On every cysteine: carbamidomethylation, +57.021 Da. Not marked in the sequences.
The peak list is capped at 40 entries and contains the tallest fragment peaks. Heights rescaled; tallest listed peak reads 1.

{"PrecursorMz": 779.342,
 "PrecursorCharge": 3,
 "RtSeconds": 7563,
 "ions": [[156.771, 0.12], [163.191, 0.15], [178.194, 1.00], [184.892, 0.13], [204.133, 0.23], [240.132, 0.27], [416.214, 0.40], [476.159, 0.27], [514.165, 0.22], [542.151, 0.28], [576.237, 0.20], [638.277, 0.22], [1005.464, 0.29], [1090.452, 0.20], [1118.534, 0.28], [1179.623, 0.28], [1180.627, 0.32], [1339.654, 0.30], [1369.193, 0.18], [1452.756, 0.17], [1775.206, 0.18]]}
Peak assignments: 204.13 -> y2, 416.21 -> y4, 576.24 -> y5, 1090.45 -> y10, 476.16 -> b3
Sequences that fit: {"CEWLCLLSPSGPVCTCPN(deam)GK": "probable"}
Modifications: deamidation on N18
Elemental formula: C98H154N26O32S4
Theoretical neutral mass: 2335.0105 Da
Intensity explained: 23%
Source protein: Prolow-density lipoprotein receptor-related protein 1 (LRP1, Q07954)
Position in protein: 4156-4175
Protein's organism: Homo sapiens
Residues the ladder does not order: C1-W3, L4-S10, G11-T15, P17-N18, G19-K20

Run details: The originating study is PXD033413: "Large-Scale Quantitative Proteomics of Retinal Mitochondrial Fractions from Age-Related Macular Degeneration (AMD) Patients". Sample source (organism): Homo sapiens. Conditions of this sample: material: retinal pigment epithelium, organelle-enriched fraction; clinical group: early AMD (Minnesota Grading System stage 2). The digestion used trypsin. MS used: Orbitrap Fusion Lumos.